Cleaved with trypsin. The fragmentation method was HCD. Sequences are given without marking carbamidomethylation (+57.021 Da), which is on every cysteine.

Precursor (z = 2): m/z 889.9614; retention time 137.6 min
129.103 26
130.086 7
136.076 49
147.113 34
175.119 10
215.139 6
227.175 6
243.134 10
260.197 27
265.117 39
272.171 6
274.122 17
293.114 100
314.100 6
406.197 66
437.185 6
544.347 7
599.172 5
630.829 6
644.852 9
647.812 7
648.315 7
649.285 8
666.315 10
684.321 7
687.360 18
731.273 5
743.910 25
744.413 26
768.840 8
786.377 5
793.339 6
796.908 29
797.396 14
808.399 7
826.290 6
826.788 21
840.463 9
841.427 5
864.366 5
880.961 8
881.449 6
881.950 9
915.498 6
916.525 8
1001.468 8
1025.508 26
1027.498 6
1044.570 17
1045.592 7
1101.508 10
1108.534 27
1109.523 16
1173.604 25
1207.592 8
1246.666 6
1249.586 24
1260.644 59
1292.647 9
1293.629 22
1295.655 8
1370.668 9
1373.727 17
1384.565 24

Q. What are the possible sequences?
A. YELLSEENKENGIIK
Estimated probability: 0.99

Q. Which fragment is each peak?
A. b2 293.11, b3 406.20, y11 1260.64, imm. Y 136.08, a2 265.12, y1 147.11, y2 260.20, y13^2+i 744.41, y1-H2O 129.10, y10 1173.60, y13^2 743.91, y12 1373.73, y9 1044.57, b11-H2O^2 666.32, int EL 243.13, parent-NH3^2+i 881.95, parent-H2O^2 880.96, y1-NH3 130.09, y5 544.35, b14-NH3^2 808.40, parent-NH3^2 881.45, int EL-CO 215.14, y11^2 630.83, int LL 227.18

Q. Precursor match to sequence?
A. Referenced to the computed m/z of 889.9622, the error is -0.9 ppm.

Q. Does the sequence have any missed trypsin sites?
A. 1 found, after K9.